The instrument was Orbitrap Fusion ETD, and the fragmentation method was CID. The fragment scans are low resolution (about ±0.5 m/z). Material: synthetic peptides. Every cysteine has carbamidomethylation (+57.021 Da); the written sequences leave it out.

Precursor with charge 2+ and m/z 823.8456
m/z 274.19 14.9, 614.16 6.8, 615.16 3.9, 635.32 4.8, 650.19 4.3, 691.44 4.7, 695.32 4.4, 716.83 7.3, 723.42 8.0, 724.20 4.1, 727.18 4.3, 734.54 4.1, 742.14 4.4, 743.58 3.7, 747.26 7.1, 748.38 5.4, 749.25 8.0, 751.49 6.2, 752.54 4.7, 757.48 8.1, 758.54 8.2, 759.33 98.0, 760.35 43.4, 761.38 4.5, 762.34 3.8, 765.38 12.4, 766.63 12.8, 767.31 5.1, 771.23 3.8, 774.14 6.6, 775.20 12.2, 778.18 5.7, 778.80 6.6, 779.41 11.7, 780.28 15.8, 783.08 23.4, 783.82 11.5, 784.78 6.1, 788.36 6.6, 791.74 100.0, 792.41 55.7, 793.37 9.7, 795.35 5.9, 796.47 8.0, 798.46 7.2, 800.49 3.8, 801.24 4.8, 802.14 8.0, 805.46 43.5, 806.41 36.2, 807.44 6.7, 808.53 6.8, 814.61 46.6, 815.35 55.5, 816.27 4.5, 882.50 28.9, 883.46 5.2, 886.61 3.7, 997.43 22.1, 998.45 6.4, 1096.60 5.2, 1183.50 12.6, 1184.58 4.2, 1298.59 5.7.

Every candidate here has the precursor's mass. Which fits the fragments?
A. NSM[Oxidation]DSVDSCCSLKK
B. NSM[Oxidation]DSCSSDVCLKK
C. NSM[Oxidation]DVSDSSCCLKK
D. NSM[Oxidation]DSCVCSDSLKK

A, peptide NSM[Oxidation]DSVDSCCSLKK. Compare the matched b and y ions: 11 for A, 8 for B, 9 for C and 6 for D.

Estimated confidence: 0.99
Fragment matches: 814.61 prec-H2O^2; 882.50 y7; 997.43 y8; 1183.50 y10; 765.38 b7; 723.42 y12^2; 747.26 b7-H2O; 998.45 y8 M+1; 795.35 y6; 1298.59 y11; 1096.60 y9; 883.46 y7 M+1; 635.32 y5; 650.19 b6; 1184.58 y10 M+1